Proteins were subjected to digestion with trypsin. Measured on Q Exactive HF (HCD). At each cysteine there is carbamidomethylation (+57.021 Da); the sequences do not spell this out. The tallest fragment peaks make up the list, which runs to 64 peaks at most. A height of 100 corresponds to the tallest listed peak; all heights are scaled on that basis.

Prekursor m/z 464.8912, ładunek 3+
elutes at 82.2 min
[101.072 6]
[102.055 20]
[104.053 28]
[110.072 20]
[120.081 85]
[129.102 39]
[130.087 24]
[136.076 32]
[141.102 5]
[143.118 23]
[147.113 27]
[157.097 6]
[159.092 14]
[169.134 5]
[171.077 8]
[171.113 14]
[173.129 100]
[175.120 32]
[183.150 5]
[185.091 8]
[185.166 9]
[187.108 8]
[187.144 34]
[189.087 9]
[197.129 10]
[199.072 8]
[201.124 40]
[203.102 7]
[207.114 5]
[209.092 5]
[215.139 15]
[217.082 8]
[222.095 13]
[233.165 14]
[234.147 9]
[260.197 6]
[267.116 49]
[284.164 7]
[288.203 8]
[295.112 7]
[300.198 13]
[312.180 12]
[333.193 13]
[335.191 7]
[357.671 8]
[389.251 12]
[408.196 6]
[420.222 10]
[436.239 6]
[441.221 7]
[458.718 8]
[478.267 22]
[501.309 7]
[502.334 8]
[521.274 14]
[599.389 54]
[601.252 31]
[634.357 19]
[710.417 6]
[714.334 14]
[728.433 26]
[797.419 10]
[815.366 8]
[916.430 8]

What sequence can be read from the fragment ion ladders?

Precursor at m/z 464.8912 and 3+, hence neutral mass 1391.652 Da.

y series (read from the C-terminus; start 19.018, water plus a proton):
y1 175.120: +156.102 = R
y2 312.180: +137.060 = H
y3 441.221: +129.041 = E
y4 601.252: +160.031 = C(+57.02)
y5 714.334: +113.082 = L/I
y7 916.430: +202.096 = a gap that fits A + M, or T + T (order open)
Gap from the last y ion to MH+: 476.23 = a gap (residues unknown)

Combined: [476.23][202.096]LCEHR. These steps give only the mass of each gap. Any L could be I.

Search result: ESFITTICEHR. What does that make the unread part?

Gap 476.23 -> ESFI (476.227)
Gap 202.096 -> TT (202.095)
Whole peptide: calculated 1391.650 Da, measured 1391.652.

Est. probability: 0.99
Explained peaks: {"a1": 102.055, "imm. H": 110.072, "imm. F": 120.081, "y1": 175.120, "a2": 189.087, "b2-H2O": 199.072, "b2": 217.082, "y2": 312.180, "y5++": 357.671, "y6++": 408.196, "y3": 441.221, "y7++": 458.718, "y4": 601.252, "y5": 714.334, "y7": 916.430}
Probable second peptide in the scan: SIEPLTIR (2+), giving b2 201.124, y2 288.203, y3 389.251, y4 502.334, y5 599.389, y6 728.433